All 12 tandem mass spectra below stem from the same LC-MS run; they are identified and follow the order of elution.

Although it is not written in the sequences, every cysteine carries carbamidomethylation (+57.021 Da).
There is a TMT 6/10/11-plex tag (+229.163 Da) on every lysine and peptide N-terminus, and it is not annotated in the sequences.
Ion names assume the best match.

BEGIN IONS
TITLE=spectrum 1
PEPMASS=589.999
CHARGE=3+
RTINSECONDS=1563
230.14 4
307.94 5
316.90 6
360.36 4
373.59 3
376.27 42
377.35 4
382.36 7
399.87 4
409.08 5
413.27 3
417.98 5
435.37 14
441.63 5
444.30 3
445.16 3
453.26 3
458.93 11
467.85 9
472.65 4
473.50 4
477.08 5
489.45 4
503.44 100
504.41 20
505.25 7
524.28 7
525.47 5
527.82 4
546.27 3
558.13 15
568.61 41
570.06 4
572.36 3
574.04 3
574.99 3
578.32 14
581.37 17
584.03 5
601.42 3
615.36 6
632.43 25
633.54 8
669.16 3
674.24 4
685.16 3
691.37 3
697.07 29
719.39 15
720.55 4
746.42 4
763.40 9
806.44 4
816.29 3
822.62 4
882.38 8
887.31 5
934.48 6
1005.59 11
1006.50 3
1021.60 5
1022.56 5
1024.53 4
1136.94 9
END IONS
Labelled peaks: 376.27 (y1), 632.43 (y3), 763.40 (y4), 719.39 (b5), 806.44 (b6), 934.48 (b7), 467.85 (b7^2), 1005.59 (b8), 503.44 (b8^2), 568.61 (b9^2), 697.07 (b11^2), 615.36 (y3-NH3), 746.42 (y4-NH3), 458.93 (b7-H2O^2), 377.35 (y1 isotope), 633.54 (y3 isotope), 720.55 (b5 isotope), 1006.50 (b8 isotope)
Call: YVAGVSQAMQQK [confident, 99%]
Theoretical neutral mass: 1766.9755 Da | Share of listed intensity explained: 56% | Bond coverage: 6 of 11 | Protein match: Granule associated Rac and RHOG effector protein 1 (GARRE1, O15063) | Residues the ladder does not order: Y1-V5

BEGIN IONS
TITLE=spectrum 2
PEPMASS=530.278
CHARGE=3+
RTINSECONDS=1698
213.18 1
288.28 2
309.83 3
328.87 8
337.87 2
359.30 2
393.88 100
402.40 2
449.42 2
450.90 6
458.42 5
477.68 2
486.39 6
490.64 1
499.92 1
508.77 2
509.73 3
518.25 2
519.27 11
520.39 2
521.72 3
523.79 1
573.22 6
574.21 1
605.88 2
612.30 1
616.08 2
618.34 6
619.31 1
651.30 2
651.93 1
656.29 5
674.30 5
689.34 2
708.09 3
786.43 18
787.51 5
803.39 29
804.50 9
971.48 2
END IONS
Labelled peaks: 359.30 (y3), 519.27 (y4), 618.34 (y5), 309.83 (y5^2), 689.34 (y6), 786.43 (y7), 393.88 (y7^2), 458.42 (y8^2), 573.22 (b3), 674.30 (b4), 803.39 (b5), 450.90 (b6^2), 971.48 (b7), 486.39 (b7^2), 708.09 (b11^2), 656.29 (b4-H2O), 520.39 (y4 isotope), 574.21 (b3 isotope), 619.31 (y5 isotope), 787.51 (y7 isotope), 804.50 (b5 isotope)
Call: DDITEPAVCALR [confident, 99%]
Theoretical neutral mass: 1587.8129 Da | Share of listed intensity explained: 85% | Bond coverage: 8 of 11 | Protein match: Junction plakoglobin (JUP, P14923) | Residues the ladder does not order: D1-I3, A10-L11

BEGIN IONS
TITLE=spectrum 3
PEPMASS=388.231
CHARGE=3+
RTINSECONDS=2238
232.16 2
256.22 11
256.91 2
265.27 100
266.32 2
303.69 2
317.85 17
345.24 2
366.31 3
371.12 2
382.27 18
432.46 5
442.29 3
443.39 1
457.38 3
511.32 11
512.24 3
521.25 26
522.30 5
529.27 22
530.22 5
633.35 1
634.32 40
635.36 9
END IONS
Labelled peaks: 232.16 (y2), 345.24 (y3), 529.27 (y5), 265.27 (y5^2), 521.25 (b3), 634.32 (b4), 317.85 (b4^2), 366.31 (b5^2), 511.32 (y5-H2O), 256.22 (y5-H2O^2), 457.38 (b7-H2O^2), 382.27 (p-H2O^3), 522.30 (b3 isotope), 530.22 (y5 isotope), 635.36 (b4 isotope)
Call: SFGLPSIGR [confident, 99%]
Theoretical neutral mass: 1161.6709 Da | Share of listed intensity explained: 93% | Bond coverage: 5 of 8 | Protein match: Propionyl-CoA carboxylase alpha chain, mitochondrial (PCCA, P05165) | Residues the ladder does not order: S1-G3, G8-R9

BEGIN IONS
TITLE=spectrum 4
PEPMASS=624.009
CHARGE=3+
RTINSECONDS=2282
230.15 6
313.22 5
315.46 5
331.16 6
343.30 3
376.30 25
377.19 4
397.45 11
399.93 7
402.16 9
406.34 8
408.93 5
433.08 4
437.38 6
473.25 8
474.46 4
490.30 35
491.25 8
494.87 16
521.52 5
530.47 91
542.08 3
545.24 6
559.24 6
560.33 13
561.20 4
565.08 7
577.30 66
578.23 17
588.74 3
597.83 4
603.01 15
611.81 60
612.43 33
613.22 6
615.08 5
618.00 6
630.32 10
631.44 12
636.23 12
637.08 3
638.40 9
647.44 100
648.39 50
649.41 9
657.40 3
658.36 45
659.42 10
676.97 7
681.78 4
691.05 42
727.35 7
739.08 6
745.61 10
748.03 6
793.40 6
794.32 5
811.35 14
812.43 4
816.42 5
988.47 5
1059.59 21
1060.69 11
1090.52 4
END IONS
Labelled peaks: 376.30 (y1), 490.30 (y2), 577.30 (y3), 648.39 (y4), 811.35 (y5), 406.34 (y5^2), 343.30 (b1), 545.24 (b3), 658.36 (b4), 816.42 (b6), 437.38 (b7^2), 988.47 (b8), 494.87 (b8^2), 1059.59 (b9), 530.47 (b9^2), 611.81 (b10^2), 647.44 (b11^2), 691.05 (b12^2), 748.03 (b13^2), 473.25 (y2-NH3), 559.24 (y3-H2O), 560.33 (y3-NH3), 630.32 (y4-H2O), 631.44 (y4-NH3), 793.40 (y5-H2O), 727.35 (b5-H2O), 603.01 (b10-H2O^2), 638.40 (b11-H2O^2), 377.19 (y1 isotope), 491.25 (y2 isotope), 561.20 (y3-NH3 isotope), 578.23 (y3 isotope), 649.41 (y4 isotope), 659.42 (b4 isotope), 812.43 (y5 isotope), 1060.69 (b9 isotope)
Call: IMAISAGDAYASNK [confident, 99%]
Theoretical neutral mass: 1869.0072 Da | Share of listed intensity explained: 80% | Bond coverage: 11 of 13 | Protein match: Plakophilin-2 (PKP2, Q99959) | Residues the ladder does not order: M2-A3, S5-A6

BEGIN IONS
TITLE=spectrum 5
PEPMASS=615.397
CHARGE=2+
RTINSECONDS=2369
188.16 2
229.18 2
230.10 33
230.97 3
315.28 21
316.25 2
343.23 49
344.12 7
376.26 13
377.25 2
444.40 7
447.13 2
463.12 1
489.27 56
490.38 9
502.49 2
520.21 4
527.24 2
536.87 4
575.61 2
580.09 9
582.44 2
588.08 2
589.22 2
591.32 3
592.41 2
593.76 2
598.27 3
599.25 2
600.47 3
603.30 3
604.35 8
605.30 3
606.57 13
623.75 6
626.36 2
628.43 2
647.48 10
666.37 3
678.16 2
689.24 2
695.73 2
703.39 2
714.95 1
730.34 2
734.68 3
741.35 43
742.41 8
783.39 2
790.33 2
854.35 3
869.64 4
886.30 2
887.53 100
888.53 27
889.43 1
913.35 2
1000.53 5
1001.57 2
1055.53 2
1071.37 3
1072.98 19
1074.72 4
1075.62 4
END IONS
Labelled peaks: 376.26 (y1), 489.27 (y2), 604.35 (y3), 703.39 (y4), 887.53 (y6), 444.40 (y6^2), 343.23 (b1), 527.24 (b3), 626.36 (b4), 741.35 (b5), 854.35 (b6), 869.64 (y6-H2O), 315.28 (a1), 606.57 (p-H2O^2), 377.25 (y1 isotope), 490.38 (y2 isotope), 605.30 (y3 isotope), 742.41 (b5 isotope), 888.53 (y6 isotope)
Call: LPSVDLK [confident, 99%]
Theoretical neutral mass: 1228.7797 Da | Share of listed intensity explained: 68% | Bond coverage: 5 of 6 | Protein match: Sodium-dependent phosphate transporter 1 (SLC20A1, Q8WUM9) | Residues the ladder does not order: P2-S3

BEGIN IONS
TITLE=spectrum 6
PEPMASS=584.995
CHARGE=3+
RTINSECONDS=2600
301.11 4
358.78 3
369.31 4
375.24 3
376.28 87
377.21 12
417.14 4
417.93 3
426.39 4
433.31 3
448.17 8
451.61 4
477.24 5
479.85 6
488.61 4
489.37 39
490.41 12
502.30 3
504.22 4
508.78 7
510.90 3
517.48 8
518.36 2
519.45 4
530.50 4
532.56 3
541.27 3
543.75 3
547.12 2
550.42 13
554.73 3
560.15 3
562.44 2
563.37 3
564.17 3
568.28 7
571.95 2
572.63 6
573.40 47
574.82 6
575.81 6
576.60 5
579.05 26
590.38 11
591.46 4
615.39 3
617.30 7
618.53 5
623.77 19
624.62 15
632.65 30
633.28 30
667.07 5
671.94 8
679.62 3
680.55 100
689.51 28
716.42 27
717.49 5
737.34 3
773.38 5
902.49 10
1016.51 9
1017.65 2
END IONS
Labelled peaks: 376.28 (y1), 489.37 (y2), 590.38 (y3), 426.39 (y5^2), 519.45 (y7^2), 504.22 (b2), 617.30 (b3), 716.42 (b4), 773.38 (b5), 902.49 (b6), 1016.51 (b7), 508.78 (b7^2), 632.65 (b9^2), 689.51 (b10^2), 623.77 (b9-H2O^2), 680.55 (b10-H2O^2), 573.40 (b8-H2O^2 or y3-NH3), 579.05 (p-H2O^3), 377.21 (y1 isotope), 490.41 (y2 isotope), 591.46 (y3 isotope), 717.49 (b4 isotope), 1017.65 (b7 isotope)
Call: NCLVGENFTIK [confident, 99%]
Theoretical neutral mass: 1751.9646 Da | Share of listed intensity explained: 70% | Bond coverage: 9 of 10 | Protein match: Epithelial discoidin domain-containing receptor 1 (DDR1, Q08345) | Residues the ladder does not order: N1-C2

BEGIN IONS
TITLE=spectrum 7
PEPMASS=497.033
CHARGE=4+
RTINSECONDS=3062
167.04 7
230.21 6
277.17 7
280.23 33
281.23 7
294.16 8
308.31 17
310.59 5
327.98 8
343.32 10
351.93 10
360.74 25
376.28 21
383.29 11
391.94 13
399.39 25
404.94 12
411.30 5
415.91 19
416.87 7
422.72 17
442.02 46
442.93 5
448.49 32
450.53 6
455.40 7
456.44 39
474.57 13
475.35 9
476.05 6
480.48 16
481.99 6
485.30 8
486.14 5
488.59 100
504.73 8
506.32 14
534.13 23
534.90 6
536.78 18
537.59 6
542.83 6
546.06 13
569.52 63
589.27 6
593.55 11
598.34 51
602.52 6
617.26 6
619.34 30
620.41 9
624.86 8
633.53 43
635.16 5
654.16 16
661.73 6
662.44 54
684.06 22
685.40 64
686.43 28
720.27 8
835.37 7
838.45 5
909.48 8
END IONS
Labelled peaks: 411.30 (y3), 654.16 (y6), 327.98 (y6^2), 391.94 (y7^2), 448.49 (y8^2), 504.73 (y9^2), 569.52 (y10^2), 633.53 (y11^2), 422.72 (y11^3), 684.06 (y12^2), 456.44 (y12^3), 506.32 (b2), 619.34 (b3), 720.27 (b4), 546.06 (b7^2), 294.16 (y2-H2O), 536.78 (b7-H2O^2), 593.55 (b8-H2O^2), 620.41 (b3 isotope)
Call: YLLTQELLQGGEVHR [fairly confident, 90%]
Theoretical neutral mass: 1984.0945 Da | Share of listed intensity explained: 34% | Bond coverage: 9 of 14 | Protein match: Piezo-type mechanosensitive ion channel component 1 (PIEZO1, Q92508) | Residues the ladder does not order: Y1-L2, G10-E12, V13-R15

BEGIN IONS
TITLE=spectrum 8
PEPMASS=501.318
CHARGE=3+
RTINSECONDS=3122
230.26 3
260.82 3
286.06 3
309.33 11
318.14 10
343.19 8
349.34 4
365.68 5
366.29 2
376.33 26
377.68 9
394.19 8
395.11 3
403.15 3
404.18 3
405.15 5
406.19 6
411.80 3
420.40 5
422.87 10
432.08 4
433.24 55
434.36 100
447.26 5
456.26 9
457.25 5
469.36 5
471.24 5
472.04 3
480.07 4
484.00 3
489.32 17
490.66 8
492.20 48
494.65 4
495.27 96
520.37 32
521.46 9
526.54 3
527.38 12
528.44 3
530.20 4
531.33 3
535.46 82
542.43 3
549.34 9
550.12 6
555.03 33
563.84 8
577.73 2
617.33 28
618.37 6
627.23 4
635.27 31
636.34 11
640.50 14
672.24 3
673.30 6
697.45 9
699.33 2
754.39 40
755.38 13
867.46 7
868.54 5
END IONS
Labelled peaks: 376.33 (y1), 433.24 (y2), 520.37 (y3), 635.27 (y4), 318.14 (y4^2), 403.15 (y6^2), 343.19 (b1), 456.26 (b2), 527.38 (b3), 640.50 (b4), 697.45 (b5), 754.39 (b6), 377.68 (b6^2), 867.46 (b7), 434.36 (b7^2), 492.20 (b8^2), 535.46 (b9^2), 563.84 (b10^2), 617.33 (y4-H2O), 422.87 (y7-H2O^2), 555.03 (b10-H2O^2), 495.27 (p-H2O^3), 521.46 (y3 isotope), 528.44 (b3 isotope), 636.34 (y4 isotope), 755.38 (b6 isotope), 868.54 (b7 isotope)
Call: IIALGGLDSGK [confident, 99%]
Theoretical neutral mass: 1500.9281 Da | Share of listed intensity explained: 80% | Bond coverage: 10 of 10 | Protein match: Protocadherin Fat 3 (FAT3, Q8TDW7) | Residues the ladder does not order: none

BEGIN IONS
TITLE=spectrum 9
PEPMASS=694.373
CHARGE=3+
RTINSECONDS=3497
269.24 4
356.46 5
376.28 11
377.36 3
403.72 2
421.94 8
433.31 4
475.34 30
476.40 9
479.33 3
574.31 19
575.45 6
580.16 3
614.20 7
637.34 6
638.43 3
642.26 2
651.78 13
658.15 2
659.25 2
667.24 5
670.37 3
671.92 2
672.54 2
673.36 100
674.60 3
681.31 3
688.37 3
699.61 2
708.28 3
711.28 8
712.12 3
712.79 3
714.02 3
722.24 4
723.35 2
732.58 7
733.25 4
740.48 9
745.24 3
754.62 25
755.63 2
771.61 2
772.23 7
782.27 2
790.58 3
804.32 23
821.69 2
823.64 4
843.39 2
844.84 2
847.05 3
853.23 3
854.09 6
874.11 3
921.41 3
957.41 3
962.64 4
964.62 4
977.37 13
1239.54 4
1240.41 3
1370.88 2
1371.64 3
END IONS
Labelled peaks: 376.28 (y1), 475.34 (y2), 574.31 (y3), 957.41 (y6), 479.33 (y6^2), 1239.54 (b8), 754.62 (b10^2), 804.32 (b11^2), 377.36 (y1 isotope), 476.40 (y2 isotope), 575.45 (y3 isotope), 1240.41 (b8 isotope)
Call: WLEM[Oxidation]YGVDMHVVK [fairly confident, 95%]
Theoretical neutral mass: 2080.0891 Da | Share of listed intensity explained: 31% | Bond coverage: 5 of 12 | Protein match: Band 4.1-like protein 5 (EPB41L5, Q9HCM4) | Residues the ladder does not order: W1-V7, M9-H10

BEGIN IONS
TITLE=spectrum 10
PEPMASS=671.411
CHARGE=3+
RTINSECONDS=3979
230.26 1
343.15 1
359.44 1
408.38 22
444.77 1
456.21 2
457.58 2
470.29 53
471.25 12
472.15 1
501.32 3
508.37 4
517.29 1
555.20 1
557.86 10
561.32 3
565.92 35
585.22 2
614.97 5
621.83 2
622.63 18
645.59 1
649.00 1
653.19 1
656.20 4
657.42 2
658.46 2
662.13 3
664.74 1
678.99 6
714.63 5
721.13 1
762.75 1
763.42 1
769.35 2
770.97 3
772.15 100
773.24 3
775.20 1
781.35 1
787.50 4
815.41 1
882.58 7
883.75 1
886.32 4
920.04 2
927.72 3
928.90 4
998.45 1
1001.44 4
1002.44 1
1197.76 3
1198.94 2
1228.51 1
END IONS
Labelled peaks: 470.29 (y4), 585.22 (y5), 656.20 (y6), 769.35 (y7), 882.58 (y8), 1197.76 (y11), 408.38 (b3^2), 508.37 (b5^2), 565.92 (b6^2), 622.63 (b7^2), 678.99 (b8^2), 714.63 (b9^2), 772.15 (b10^2), 787.50 (a3), 471.25 (y4 isotope), 883.75 (y8 isotope), 1198.94 (y11 isotope)
Call: KLDVTDLLADPVVR [confident, 99%]
Theoretical neutral mass: 2011.2083 Da | Share of listed intensity explained: 78% | Bond coverage: 7 of 13 | Protein match: Stearoyl-CoA desaturase 5 (SCD5, Q86SK9) | Residues the ladder does not order: K1-D3, V4-T5, P11-R14

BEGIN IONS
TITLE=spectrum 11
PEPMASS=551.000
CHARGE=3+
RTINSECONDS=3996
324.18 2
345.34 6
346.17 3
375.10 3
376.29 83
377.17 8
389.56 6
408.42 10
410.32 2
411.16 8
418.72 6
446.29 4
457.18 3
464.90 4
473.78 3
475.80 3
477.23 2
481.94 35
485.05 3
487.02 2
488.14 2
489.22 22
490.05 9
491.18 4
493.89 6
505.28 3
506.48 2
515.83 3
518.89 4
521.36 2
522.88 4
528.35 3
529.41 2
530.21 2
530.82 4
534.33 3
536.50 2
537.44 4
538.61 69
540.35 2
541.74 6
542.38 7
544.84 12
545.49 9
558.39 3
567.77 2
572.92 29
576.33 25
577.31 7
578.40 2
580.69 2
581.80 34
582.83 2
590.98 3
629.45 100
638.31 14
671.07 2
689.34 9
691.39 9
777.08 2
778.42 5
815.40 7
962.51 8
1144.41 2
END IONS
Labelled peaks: 376.29 (y1), 576.33 (y3), 689.34 (y4), 418.72 (y5^2), 567.77 (y8^2), 815.40 (b6), 408.42 (b6^2), 962.51 (b7), 481.94 (b7^2), 538.61 (b8^2), 581.80 (b9^2), 638.31 (b10^2), 558.39 (y3-H2O), 572.92 (b9-H2O^2), 629.45 (b10-H2O^2), 489.22 (y2 or a3), 377.17 (y1 isotope), 577.31 (y3 isotope)
Call: TGELNAFLSLK [confident, 99%]
Theoretical neutral mass: 1649.9758 Da | Share of listed intensity explained: 73% | Bond coverage: 6 of 10 | Protein match: SANT and BTB domain regulator of class switch recombination (SANBR, Q6NSI8) | Residues the ladder does not order: T1-E3, L4-A6

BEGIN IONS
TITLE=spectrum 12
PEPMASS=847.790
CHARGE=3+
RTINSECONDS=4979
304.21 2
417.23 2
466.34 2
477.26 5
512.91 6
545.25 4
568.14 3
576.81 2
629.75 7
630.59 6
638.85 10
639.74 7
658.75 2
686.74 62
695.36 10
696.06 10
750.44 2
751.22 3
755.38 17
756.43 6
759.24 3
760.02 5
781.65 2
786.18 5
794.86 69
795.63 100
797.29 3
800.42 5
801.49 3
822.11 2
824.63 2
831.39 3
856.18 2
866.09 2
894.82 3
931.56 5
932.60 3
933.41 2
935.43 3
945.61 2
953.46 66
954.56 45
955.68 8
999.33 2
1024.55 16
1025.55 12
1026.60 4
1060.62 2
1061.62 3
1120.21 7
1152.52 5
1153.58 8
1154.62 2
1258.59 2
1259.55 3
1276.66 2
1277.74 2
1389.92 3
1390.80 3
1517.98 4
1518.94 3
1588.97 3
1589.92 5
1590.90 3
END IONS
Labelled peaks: 417.23 (y3), 545.25 (y4), 755.38 (y6), 953.46 (y8), 477.26 (y8^2), 1024.55 (y9), 512.91 (y9^2), 1152.52 (y10), 576.81 (y10^2), 800.42 (b5), 931.56 (b6), 1060.62 (b7), 1276.66 (b9), 638.85 (b9^2), 695.36 (b10^2), 794.86 (b12^2), 935.43 (y8-H2O), 686.74 (b10-H2O^2), 750.44 (b11-H2O^2), 756.43 (y6 isotope), 801.49 (b5 isotope), 932.60 (b6 isotope), 954.56 (y8 isotope), 1025.55 (y9 isotope), 1277.74 (b9 isotope)
Call: GLTWLMEDTLQAPTPLQIER [confident, 99%]
Theoretical neutral mass: 2540.3512 Da | Share of listed intensity explained: 60% | Bond coverage: 10 of 19 | Protein match: 1-phosphatidylinositol 4,5-bisphosphate phosphodiesterase gamma-1 (PLCG1, P19174) | Residues the ladder does not order: G1-L5, D8-T9, P13-T14, P15-L16, I18-R20

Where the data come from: The biological source of the sample is Homo sapiens. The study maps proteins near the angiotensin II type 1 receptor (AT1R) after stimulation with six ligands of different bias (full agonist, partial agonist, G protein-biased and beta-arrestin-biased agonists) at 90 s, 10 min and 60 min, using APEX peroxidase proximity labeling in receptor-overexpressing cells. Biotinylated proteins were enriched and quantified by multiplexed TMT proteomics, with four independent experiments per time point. Experimental condition: material: cells (streptavidin-enriched proximity-labeled proteins); genotype: doxycycline-inducible AT1R-APEX overexpression; extract: biotin-streptavidin enrichment; method: TMT multiplexed labeling, Orbitrap. The digesting enzyme was trypsin. Frag. method: CID. Low-resolution MS/MS; allow 0.5 m/z on fragment masses.